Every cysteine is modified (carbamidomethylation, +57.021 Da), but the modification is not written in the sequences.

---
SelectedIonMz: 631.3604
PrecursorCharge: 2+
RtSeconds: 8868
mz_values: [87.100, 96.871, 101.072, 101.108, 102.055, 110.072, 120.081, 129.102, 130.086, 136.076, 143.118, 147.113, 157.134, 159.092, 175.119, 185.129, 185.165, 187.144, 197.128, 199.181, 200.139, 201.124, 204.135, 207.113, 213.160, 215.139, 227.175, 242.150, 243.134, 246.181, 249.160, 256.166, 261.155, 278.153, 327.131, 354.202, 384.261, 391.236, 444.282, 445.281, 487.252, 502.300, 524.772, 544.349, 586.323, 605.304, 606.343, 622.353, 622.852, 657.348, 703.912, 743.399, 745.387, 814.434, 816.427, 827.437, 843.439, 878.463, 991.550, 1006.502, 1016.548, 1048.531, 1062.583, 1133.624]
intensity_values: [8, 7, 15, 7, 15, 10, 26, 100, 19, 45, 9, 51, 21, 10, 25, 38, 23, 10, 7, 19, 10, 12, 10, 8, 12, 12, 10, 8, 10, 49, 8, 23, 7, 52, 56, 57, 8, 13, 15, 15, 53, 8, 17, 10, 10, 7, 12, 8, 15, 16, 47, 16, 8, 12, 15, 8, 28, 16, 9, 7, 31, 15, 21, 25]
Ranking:
1. KAAIEQLFDVK [0.99]
Formula: C58H96N14O17
Calculated mass: 1260.7078 Da
Precursor mass error: -1.2 ppm
Matched intensity: 35%
Bonds covered: 6 of 10
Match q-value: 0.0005
Order not fixed by the main ion series: E5-D9
Assignments:
129.102	y1-H2O
147.113	y1
246.181	y2
1016.548	b9
120.081	imm F
1133.624	y10
256.166	internal AAI
1062.583	y9
130.086	y1-NH3
878.463	y7
101.072	imm Q
622.852	p-NH3^2
102.055	imm E
200.139	b2
991.550	y8
384.261	b4
622.353	p-H2O^2
101.108	a1

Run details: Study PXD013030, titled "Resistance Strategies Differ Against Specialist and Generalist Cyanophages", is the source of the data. Proteins were cut into peptides with trypsin. The instrument was Q Exactive, and the fragmentation method was HCD.